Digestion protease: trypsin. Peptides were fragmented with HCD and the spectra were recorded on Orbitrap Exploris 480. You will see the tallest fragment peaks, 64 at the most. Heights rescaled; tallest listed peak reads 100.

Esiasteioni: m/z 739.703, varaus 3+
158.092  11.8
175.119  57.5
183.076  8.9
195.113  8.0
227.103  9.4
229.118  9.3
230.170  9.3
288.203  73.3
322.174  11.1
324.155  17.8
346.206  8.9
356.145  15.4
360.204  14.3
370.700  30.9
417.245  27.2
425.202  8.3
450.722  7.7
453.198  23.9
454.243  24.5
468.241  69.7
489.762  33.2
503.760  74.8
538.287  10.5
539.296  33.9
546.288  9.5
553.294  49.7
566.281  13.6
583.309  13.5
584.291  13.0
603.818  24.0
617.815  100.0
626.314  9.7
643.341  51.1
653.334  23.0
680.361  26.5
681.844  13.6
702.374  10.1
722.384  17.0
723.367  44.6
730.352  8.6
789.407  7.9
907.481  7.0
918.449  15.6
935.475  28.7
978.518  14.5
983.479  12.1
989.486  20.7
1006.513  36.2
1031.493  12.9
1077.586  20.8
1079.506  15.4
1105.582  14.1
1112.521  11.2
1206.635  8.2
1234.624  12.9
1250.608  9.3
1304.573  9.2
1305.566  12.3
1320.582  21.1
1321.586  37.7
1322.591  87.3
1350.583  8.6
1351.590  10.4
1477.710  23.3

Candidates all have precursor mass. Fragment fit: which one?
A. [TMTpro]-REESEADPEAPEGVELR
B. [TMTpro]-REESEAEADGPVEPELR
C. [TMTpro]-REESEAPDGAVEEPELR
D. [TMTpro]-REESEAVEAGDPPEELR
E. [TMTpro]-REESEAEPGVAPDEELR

[TMTpro]-REESEAVEAGDPPEELR, option D. b and y ions matched to peaks: 9 for A, 10 for B, 11 for C, 21 for D and 9 for E.

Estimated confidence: firm, 99%
Fragment assignments: 158.092: y1-17, 175.119: y1, 195.113: int(PP), 227.103: int(PE), 229.118: int(VE), 288.203: y2, 322.174: y5^2, 324.155: int(PPE), 356.145: int(PEE), 360.204: b3^2, 370.700: y6^2, 417.245: y3, 453.198: int(PPEE), 468.241: b5^2, 503.760: b6^2, 546.288: y4, 553.294: b7^2, 566.281: int(PPEEL), 617.815: b8^2, 626.314: y5-17, 643.341: y5, 653.334: b9^2, 681.844: b10^2, 702.374: b3-17, 722.384: y6-18, 723.367: y6-17, 730.352: b11-18^2, 789.407: b4-17, 907.481: a5, 918.449: b5-17, 935.475: b5, 978.518: a6, 983.479: y9, 989.486: b6-17, 1006.513: b6, 1077.586: a7, 1105.582: b7, 1112.521: y10, 1206.635: a8, 1234.624: b8, 1477.710: b11